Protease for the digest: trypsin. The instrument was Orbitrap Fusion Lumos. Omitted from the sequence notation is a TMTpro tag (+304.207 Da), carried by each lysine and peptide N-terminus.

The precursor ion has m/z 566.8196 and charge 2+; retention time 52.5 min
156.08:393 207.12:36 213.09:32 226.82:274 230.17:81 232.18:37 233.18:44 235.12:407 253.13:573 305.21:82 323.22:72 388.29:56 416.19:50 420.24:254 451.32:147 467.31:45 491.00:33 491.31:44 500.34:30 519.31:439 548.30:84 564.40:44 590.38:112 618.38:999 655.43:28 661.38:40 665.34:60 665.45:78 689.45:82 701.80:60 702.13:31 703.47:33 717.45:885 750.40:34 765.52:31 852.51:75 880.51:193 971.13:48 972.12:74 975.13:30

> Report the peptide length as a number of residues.
The peptide has 7 residues.

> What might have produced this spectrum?
DVVVYPH, probability 99%

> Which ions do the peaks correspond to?
156.08: y1 | 235.12: y2-H2O | 253.13: y2 | 305.21: intact tag | 416.19: y3 | 420.24: b1 | 491.31: a2 | 519.31: b2 | 590.38: a3 | 618.38: b3 | 689.45: a4 | 717.45: b4 | 852.51: a5 | 880.51: b5

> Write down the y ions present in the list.
y1, y2 and y3.